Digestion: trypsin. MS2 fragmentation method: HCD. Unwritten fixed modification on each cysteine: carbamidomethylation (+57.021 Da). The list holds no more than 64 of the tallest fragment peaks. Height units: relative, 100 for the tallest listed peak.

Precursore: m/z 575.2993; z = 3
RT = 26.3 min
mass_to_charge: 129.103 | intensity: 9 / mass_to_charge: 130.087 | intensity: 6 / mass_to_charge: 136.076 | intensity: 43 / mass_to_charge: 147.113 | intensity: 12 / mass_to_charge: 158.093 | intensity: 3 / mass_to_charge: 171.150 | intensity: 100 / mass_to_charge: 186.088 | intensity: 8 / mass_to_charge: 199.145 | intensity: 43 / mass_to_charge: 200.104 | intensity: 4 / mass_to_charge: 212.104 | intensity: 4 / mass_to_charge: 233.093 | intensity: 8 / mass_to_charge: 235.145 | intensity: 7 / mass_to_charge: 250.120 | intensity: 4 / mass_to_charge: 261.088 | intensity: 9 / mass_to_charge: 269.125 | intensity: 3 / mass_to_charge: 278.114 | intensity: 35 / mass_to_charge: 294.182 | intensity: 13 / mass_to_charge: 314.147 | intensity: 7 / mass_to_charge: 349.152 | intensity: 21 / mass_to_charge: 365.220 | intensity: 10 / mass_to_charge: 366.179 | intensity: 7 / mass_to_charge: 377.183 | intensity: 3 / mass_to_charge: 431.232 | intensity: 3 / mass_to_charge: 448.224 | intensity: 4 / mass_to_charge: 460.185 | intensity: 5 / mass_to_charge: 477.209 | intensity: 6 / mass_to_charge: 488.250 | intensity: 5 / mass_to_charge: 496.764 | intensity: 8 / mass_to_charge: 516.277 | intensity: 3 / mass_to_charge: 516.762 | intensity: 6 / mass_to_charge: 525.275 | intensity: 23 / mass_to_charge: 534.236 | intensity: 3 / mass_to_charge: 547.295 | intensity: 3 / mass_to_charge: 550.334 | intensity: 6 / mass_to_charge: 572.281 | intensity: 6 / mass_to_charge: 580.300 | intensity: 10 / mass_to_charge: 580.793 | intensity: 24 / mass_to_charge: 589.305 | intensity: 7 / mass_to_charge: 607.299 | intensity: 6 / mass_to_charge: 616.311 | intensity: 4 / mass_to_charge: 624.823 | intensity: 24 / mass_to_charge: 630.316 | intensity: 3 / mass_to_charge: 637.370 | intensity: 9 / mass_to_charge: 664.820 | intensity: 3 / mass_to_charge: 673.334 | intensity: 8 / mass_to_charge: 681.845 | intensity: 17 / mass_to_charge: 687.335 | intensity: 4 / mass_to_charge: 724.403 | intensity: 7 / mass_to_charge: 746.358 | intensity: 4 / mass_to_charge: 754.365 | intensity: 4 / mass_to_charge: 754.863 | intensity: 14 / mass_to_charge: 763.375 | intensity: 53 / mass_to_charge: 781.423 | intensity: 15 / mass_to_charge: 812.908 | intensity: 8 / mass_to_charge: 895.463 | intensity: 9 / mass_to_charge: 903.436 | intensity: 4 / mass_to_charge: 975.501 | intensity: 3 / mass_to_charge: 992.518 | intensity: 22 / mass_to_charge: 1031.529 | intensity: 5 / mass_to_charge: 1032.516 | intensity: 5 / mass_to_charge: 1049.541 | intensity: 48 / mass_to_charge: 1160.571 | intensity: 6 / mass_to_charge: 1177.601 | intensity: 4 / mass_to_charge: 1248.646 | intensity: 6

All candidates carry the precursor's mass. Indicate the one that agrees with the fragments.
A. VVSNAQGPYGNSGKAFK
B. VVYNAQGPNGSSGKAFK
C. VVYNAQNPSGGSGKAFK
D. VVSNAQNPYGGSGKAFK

The answer is VVYNAQGPNGSSGKAFK, option B. Matched b and y fragment ions: 8 for A, 21 for B, 16 for C and 8 for D.

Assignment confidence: firm
Matched peaks:
| m/z | ion |
|---|---|
| 129.10 | y1-H2O+ |
| 130.09 | y1-NH3+ |
| 136.08 | Imm-Y |
| 147.11 | y1+ |
| 158.09 | NA-CO internal |
| 171.15 | a2+ |
| 186.09 | NA internal |
| 199.15 | b2+ |
| 200.10 | AQ internal |
| 212.10 | PN internal |
| 250.12 | YN-CO internal |
| 269.13 | GPN internal |
| 278.11 | YN internal |
| 294.18 | y2+ |
| 314.15 | NAQ internal |
| 349.15 | YNA internal |
| 365.22 | y3+ |
| 377.18 | VYN internal |
| 448.22 | VYNA internal |
| 477.21 | YNAQ internal |
| 488.25 | y10-NH3++ |
| 496.76 | y10++ |
| 516.76 | y11-NH3++ |
| 525.28 | y11++ |
| 547.30 | b5+ |
| 550.33 | y5+ |
| 580.30 | y12-H2O++ |
| 580.79 | y12-NH3++ |
| 589.31 | y12++ |
| 616.31 | y13-NH3++ |
| 624.82 | y13++ |
| 637.37 | y6+ |
| 673.33 | y14-NH3++ |
| 681.85 | y14++ |
| 724.40 | y7+ |
| 754.37 | y15-H2O++ |
| 754.86 | y15-NH3++ |
| 763.38 | y15++ |
| 781.42 | y8+ |
| 812.91 | y16++ |
| 895.46 | y9+ |
| 975.50 | y10-NH3+ |
| 992.52 | y10+ |
| 1031.53 | y11-H2O+ |
| 1032.52 | y11-NH3+ |
| 1049.54 | y11+ |
| 1160.57 | y12-NH3+ |
| 1177.60 | y12+ |
| 1248.65 | y13+ |